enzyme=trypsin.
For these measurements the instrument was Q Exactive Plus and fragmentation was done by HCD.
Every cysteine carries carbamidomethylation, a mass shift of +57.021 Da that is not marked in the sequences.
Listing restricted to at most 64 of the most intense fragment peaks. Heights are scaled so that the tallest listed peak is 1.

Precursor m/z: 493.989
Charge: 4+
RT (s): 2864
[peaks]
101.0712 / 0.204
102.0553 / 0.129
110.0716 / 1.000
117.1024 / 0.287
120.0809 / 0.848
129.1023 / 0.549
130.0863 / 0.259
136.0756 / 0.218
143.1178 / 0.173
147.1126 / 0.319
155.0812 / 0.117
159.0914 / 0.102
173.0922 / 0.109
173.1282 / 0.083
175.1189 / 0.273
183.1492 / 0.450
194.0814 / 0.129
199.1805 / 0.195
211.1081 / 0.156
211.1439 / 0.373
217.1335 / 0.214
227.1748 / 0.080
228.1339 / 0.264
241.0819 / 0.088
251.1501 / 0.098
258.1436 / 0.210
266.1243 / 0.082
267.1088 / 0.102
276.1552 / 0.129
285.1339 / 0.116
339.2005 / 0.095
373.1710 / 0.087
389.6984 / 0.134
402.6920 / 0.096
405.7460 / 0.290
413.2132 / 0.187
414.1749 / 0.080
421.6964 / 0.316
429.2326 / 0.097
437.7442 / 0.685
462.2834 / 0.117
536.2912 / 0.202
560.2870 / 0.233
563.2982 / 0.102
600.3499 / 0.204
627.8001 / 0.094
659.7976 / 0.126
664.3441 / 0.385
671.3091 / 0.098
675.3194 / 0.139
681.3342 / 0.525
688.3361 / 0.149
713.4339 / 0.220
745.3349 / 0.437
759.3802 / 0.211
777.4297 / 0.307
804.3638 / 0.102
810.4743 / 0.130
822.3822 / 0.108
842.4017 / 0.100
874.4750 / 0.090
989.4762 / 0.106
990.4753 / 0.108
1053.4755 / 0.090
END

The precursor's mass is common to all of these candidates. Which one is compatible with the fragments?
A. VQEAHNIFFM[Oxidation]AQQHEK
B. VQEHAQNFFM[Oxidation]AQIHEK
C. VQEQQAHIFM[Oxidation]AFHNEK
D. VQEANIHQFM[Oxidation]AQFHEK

D, VQEANIHQFM[Oxidation]AQFHEK.

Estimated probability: 99%
Peaks accounted for:
110.0716,immonium H
120.0809,immonium F
129.1023,y1-18
147.1126,y1
228.1339,b2
130.0863,y1-17
560.2870,y4
759.3802,y6
258.1436,y2-18
101.0712,immonium Q
413.2132,y3
211.1081,b2-17
688.3361,y5
276.1552,y2
102.0553,immonium E
659.7976,y10^2+
990.4753,y8-64 isotope
989.4762,y8-64
671.3091,y5-17
627.8001,y10-64^2+
1053.4755,y8
414.1749,FHE internal